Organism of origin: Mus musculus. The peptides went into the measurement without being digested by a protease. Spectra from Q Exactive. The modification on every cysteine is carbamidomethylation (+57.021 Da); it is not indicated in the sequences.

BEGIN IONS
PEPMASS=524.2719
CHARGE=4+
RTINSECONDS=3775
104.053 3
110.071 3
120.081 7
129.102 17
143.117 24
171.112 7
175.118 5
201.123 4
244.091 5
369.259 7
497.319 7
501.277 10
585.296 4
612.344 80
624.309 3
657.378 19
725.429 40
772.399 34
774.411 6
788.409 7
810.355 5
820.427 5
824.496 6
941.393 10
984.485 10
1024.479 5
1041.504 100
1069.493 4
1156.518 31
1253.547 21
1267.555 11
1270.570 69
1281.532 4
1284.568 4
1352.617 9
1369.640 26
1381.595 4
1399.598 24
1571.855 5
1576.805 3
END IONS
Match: RVLQDLVNDGPDDRPAGTR
Est. probability: 99%
Modified residues: none
Elemental formula: C86H144N30O31
Error: -1.4 ppm
Bonds covered: 11 of 18
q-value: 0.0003
Species: Mus musculus
Neutral mass: 2093.058 Da
Order not shown by the fragments: R1-L3, N8-D9, P11-D12, P15-T18
Marked peaks: y1 175.12 | y5 501.28 | y6 657.38 | y7 772.40 | y9 984.49 | y10 1041.50 | y12 1270.57 | y13 1369.64 | b3 369.26 | b4 497.32 | b5 612.34 | b6 725.43 | b7 824.50 | y10-NH3 1024.48 | y12-NH3 1253.55 | y13-NH3 1352.62 | b2-NH3++ 120.08 | int(QD) 244.09
Probably co-isolated: GLDQSKMNCDRVF, 3+, precursor 523.91. Ions: b2 171.11 | y6 810.36 | y7 941.39 | y8 1069.49 | y9 1156.52 | y11 1399.60